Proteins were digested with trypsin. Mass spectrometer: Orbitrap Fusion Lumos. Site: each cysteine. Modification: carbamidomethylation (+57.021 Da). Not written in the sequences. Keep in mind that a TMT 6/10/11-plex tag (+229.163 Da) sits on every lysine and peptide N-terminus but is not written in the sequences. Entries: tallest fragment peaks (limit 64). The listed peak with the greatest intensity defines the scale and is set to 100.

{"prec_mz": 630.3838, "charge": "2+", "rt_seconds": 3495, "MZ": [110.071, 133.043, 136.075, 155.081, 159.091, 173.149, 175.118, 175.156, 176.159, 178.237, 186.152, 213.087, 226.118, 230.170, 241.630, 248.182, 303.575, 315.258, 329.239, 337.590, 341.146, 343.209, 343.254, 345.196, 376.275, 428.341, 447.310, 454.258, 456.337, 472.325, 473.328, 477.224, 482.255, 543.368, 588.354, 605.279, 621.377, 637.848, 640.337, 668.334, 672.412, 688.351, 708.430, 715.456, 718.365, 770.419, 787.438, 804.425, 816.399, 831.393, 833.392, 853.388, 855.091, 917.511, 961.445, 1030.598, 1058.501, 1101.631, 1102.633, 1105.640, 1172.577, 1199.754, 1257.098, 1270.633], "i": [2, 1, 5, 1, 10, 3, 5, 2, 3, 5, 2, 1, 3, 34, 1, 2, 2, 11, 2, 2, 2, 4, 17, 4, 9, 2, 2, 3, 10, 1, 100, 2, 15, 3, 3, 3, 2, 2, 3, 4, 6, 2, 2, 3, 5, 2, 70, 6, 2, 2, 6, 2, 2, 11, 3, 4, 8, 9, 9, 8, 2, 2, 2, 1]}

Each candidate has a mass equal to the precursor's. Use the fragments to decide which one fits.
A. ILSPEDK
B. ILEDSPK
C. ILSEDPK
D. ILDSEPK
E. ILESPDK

C, that is, ILSEDPK. For the b and y ions, the match counts are 6 for A, 7 for B, 10 for C, 7 for D and 7 for E.

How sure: fairly confident, 95%
Fragment assignments:
473.328 → y2
787.438 → b5
230.170 → whole tag
343.254 → b1
917.511 → y6
315.258 → a1
456.337 → b2
376.275 → y1
804.425 → y5
672.412 → b4
543.368 → b3
588.354 → y3
621.377 → precursor-H2O²⁺
428.341 → a2
213.087 → int(DP)